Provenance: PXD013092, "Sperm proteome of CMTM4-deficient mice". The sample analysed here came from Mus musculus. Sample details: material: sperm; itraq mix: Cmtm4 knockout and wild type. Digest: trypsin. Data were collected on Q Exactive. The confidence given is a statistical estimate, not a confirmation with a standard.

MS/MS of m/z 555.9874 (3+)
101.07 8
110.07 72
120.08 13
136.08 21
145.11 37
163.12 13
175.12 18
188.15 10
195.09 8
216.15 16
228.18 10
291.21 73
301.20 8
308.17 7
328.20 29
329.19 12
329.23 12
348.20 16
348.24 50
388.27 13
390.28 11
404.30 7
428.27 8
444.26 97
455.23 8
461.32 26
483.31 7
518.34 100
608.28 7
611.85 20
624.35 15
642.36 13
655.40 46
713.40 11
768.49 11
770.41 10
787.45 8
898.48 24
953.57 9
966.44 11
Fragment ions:
| m/z | ion |
|---|---|
| 101.07 | imm. Q |
| 110.07 | imm. H |
| 145.11 | whole tag |
| 188.15 | a1 |
| 195.09 | int HG |
| 216.15 | b1 |
| 291.21 | y1 |
| 308.17 | int LHG |
| 328.20 | y5²⁺ |
| 329.23 | b2 |
| 348.24 | y2 |
| 444.26 | b3 |
| 455.23 | int PTAGQ |
| 461.32 | y3 |
| 518.34 | y4 |
| 611.85 | y11²⁺ |
| 624.35 | b5-H2O |
| 642.36 | b5 |
| 655.40 | y5 |
| 713.40 | b6 |
| 768.49 | y6 |
| 898.48 | b8 |
| 953.57 | y8 |
Leading candidate: [+144.1021]-ALDPTAGQLHGLGK[+144.1021] (99%)
Theoretical neutral mass: 1664.9453 Da
Intensity explained: 78%
Source protein: Nuclear pore membrane glycoprotein 210 (Nup210, Q9QY81)
Protein positions: 1259-1272
Organism: Mus musculus
Observed mass: 1664.940 Da
Order not shown by the fragments: P4-T5, G7-Q8